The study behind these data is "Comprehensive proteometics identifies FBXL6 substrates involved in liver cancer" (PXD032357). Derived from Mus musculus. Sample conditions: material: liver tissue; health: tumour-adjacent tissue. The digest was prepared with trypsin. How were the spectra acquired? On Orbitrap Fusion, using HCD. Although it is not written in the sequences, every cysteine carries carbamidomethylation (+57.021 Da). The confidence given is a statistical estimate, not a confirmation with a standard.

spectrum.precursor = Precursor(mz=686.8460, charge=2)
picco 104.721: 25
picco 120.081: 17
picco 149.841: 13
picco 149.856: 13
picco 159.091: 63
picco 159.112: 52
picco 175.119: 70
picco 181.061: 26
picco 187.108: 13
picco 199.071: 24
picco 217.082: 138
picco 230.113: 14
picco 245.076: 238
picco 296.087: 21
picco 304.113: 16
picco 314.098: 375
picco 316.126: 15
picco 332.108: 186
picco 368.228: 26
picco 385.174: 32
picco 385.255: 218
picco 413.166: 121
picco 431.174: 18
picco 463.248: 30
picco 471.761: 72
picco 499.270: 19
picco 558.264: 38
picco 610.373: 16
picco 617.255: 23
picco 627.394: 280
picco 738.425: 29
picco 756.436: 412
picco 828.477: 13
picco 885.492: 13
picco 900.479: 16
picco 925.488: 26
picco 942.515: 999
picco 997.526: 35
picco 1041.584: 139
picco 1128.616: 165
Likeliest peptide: DESVWEK[GG]PLR
Probability correct: 99%
Modifications: a diglycine remnant of ubiquitin on K7; Chemical formula: C60H93N17O20; Error: -0.6 ppm; Source protein: Cytochrome P450 2D9 (Cyp2d9, P11714); Residues: 408-417; Protein's organism: Mus musculus; Neutral mass: 1371.677 Da
Labelled peaks:
ion	m/z
Imm-W	159.091
internal SV-CO	159.112
y1+	175.119
internal SV	187.108
a2+	217.082
b2+	245.076
a3+	304.113
b3-H2O+	314.098
internal WE	316.126
b3+	332.108
y3-NH3+	368.228
y3+	385.255
b4-H2O+	413.166
b4+	431.174
y6-NH3++	463.248
y6++	471.761
internal WEK[GG]	558.264
b5+	617.255
y4+	627.394
y5-H2O+	738.425
y5+	756.436
y6-NH3+	925.488
y6+	942.515
y7+	1041.584
y8+	1128.616